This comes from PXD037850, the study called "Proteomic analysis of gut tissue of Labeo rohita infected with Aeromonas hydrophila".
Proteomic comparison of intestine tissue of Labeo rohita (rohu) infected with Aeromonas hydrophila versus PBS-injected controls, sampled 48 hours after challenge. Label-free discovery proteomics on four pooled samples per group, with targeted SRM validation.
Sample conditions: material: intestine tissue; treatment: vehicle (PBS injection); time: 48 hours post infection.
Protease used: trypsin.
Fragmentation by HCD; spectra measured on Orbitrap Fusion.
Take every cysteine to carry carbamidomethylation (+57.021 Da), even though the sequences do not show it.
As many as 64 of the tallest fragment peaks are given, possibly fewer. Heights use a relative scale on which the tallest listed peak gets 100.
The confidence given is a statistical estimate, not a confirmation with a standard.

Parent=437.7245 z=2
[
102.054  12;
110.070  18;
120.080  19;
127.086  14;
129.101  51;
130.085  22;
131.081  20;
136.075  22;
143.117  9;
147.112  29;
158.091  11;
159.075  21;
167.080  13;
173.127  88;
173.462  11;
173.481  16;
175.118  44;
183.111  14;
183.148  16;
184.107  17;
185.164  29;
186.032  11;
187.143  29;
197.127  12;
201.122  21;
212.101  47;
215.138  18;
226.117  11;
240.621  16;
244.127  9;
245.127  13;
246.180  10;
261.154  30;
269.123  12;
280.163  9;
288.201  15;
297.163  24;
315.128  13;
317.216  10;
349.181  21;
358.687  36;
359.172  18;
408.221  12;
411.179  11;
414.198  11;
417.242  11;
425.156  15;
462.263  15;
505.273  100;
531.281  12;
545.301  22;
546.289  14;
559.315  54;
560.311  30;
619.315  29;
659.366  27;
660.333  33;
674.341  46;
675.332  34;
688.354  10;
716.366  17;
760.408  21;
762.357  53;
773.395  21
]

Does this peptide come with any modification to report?
Negative.

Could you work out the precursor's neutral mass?
With 1.00728 as the proton mass, (m/z − 1.00728) × 2 = 873.434 Da.

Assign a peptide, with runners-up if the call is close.
#1 TGPNPFNK: firm

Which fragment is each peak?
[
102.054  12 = none;
110.070  18 = none;
120.080  19 = Imm-F;
127.086  14 = none;
129.101  51 = y(1)-H2O;
130.085  22 = y(1)-NH3;
131.081  20 = a(2);
136.075  22 = none;
143.117  9 = none;
147.112  29 = y(1);
158.091  11 = none;
159.075  21 = b(2);
167.080  13 = none;
173.127  88 = none;
173.462  11 = none;
173.481  16 = none;
175.118  44 = none;
183.111  14 = none;
183.148  16 = none;
184.107  17 = none;
185.164  29 = none;
186.032  11 = none;
187.143  29 = none;
197.127  12 = none;
201.122  21 = none;
212.101  47 = none;
215.138  18 = none;
226.117  11 = none;
240.621  16 = none;
244.127  9 = y(2)-NH3;
245.127  13 = none;
246.180  10 = none;
261.154  30 = y(2);
269.123  12 = int GPN;
280.163  9 = none;
288.201  15 = none;
297.163  24 = none;
315.128  13 = none;
317.216  10 = none;
349.181  21 = none;
358.687  36 = y(6)^2;
359.172  18 = int NPF;
408.221  12 = y(3);
411.179  11 = none;
414.198  11 = none;
417.242  11 = none;
425.156  15 = none;
462.263  15 = none;
505.273  100 = y(4);
531.281  12 = none;
545.301  22 = none;
546.289  14 = none;
559.315  54 = none;
560.311  30 = none;
619.315  29 = y(5);
659.366  27 = none;
660.333  33 = none;
674.341  46 = none;
675.332  34 = none;
688.354  10 = none;
716.366  17 = y(6);
760.408  21 = none;
762.357  53 = none;
773.395  21 = y(7)
]

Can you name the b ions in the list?
b2.

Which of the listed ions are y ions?
y1, y2, y3, y4, y5, y6 and y7.